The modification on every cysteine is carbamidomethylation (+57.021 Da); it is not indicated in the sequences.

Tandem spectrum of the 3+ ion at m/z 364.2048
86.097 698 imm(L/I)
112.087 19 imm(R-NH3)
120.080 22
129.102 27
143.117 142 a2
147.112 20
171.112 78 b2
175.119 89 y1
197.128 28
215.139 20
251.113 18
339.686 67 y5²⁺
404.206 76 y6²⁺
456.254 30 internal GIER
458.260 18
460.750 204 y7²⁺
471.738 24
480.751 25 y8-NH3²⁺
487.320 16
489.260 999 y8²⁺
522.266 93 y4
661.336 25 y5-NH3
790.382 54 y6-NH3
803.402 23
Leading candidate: LGIERPSYR
Probability: 99%
Modified residues: none; Calculated monoisotopic mass: 1089.5931 Da; Intensity explained: 92%; Backbone bonds with an ion: 6 of 8; Measured neutral mass: 1089.593 Da; Order not fixed by the main ion series: P6-Y8

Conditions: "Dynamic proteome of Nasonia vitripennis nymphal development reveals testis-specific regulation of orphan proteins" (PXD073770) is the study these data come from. Sampled organism(s): Nasonia vitripennis. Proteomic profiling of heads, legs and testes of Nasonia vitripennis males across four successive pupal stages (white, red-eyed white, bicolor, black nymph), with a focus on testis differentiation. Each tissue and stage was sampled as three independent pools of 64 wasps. Digest: trypsin. The mass spectrometer was Q Exactive HF.